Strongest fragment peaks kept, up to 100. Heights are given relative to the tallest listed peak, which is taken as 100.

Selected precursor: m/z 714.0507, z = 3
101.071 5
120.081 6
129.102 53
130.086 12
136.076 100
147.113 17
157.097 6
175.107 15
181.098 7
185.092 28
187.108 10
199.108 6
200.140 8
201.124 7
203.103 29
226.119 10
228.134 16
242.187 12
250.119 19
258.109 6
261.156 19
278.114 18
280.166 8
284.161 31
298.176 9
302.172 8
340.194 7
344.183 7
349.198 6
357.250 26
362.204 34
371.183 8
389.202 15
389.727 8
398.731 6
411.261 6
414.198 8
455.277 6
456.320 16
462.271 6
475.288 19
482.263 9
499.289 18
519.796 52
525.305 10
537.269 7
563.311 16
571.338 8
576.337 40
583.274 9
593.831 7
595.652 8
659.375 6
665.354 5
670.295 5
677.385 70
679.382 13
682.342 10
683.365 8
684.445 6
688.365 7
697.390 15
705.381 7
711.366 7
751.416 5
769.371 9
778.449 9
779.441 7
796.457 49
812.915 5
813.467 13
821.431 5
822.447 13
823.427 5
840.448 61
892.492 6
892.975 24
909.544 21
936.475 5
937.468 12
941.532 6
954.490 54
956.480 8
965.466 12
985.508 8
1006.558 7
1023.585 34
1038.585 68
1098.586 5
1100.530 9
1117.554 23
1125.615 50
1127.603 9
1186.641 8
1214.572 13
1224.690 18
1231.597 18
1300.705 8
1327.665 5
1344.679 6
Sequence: LKEQPTVLNYNYTTLTNK
P(correct): 99%
Modifications: none
Calculated monoisotopic mass: 2139.1212 Da
Matched intensity: 65%
Bond coverage: 14 of 17
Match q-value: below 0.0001
Protein match: DUF4294 domain-containing protein (Celly_0303, F0RHM9)
Location: 203-220
Observed mass: 2139.130 Da
Residues whose order the peaks leave open: L1-K2, E3-Q4, P5-T6
Labelled peaks:
Y immonium 136.076
y6 677.385
y7 840.448
y8 954.490
y1-H2O 129.102
b7 796.457
y5 576.337
b9 1023.585
y3 362.204
internal TT 203.103
internal TT-H2O 185.092
y9 1117.554
b8 909.544
y4 475.288
y2 261.156
internal NY-CO 250.119
b4 499.289
y10 1231.597
internal NY 278.114
y1 147.113
internal LN 228.134
internal TT-CO 175.107
b6 697.390
y10-NH3 1214.572
b6-H2O 679.382
y8-NH3 937.468
b2 242.187
y1-NH3 130.086
internal PTVLN 525.305
internal QP 226.119
internal PTV 298.176
b7-H2O 778.449
b4-NH3 482.263
y9-NH3 1100.530
b7-H2O++ 389.727
internal PTV-H2O 280.166
b10 1186.641
internal LN-CO 200.140
internal TV 201.124
b6-H2O++ 340.194
b9-NH3 1006.558
b10++ 593.831
internal PTVLNY 688.365
internal PT-H2O 181.098
internal EQ 258.109
internal PTVL 411.261
internal PT 199.108
b6++ 349.198
b8++ 455.277
y11 1344.679
y6-H2O 659.375
b7++ 398.731
y14++ 821.431
y8-H2O 936.475
y14-NH3++ 812.915
y7-NH3 823.427
y11-NH3 1327.665
Q immonium 101.071

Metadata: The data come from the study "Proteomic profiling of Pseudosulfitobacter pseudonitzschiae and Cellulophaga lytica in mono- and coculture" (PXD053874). Species in the dataset: Cellulophaga lytica and Pseudosulfitobacter pseudonitzschiae. Sample conditions: material: cells from agar colonies; medium: RMAR agar (1.2% agar). Proteins were proteolysed with trypsin. Run on Orbitrap Exploris 480, fragmented with HCD.